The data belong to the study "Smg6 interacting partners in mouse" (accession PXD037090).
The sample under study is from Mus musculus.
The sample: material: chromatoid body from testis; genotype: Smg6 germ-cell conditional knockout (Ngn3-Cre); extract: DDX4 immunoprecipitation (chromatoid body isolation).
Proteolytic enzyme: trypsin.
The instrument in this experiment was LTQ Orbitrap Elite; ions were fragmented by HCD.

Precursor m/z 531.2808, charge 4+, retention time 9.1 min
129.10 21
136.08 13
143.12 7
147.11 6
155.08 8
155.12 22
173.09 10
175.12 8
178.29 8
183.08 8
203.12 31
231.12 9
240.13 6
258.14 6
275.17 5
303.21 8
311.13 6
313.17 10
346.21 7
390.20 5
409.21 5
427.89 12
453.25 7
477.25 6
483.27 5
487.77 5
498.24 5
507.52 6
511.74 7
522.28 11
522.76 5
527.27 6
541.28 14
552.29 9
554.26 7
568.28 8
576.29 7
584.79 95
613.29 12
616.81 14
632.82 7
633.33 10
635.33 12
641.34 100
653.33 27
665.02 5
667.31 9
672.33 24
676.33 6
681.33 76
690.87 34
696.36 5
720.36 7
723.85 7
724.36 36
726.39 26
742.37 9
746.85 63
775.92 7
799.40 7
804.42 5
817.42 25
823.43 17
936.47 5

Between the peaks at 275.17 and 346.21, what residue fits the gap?
Between the peaks lies a gap of 71.04, matching alanine (A), for which the residue mass is 71.04.

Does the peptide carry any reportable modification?
No modifications to list.

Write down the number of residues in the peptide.
A total of 19 residues.

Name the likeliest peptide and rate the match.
{"EAQDKVAVLSQNRAEHAQK": "almost certain"}

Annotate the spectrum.
y1 = 147.11, y2 = 275.17, y3 = 346.21, y4 = 483.27, y8^2+ = 477.25, y9^2+ = 541.28, y10^2+ = 584.79, y10^3+ = 390.20, y11^2+ = 641.34, y11^3+ = 427.89, y12^2+ = 690.87, y13^2+ = 726.39, y14^2+ = 775.92, y18^3+ = 665.02, b7 = 742.37, y1-H2O = 129.10, y2-NH3 = 258.14, y8-NH3 = 936.47, y10-NH3^2+ = 576.29, y11-NH3^2+ = 632.82, b2-H2O = 183.08, b3-H2O = 311.13, b6-H2O = 653.33, b7-H2O = 724.36, b8-H2O = 823.43, b12-H2O^2+ = 633.33, a2 = 173.09

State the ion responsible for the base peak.
m/z 641.34 corresponds to y11^2+, i.e. the last 11 residues (LSQNRAEHAQK), charge 2+.

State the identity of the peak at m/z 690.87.
The peak at m/z 690.87 is assigned to y12^2+, which represents the last 12 residues (VLSQNRAEHAQK), charge 2+.

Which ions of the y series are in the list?
y1, y2, y3, y4, y8, y9, y10, y11, y12, y13, y14 and y18.

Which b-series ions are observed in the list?
b7.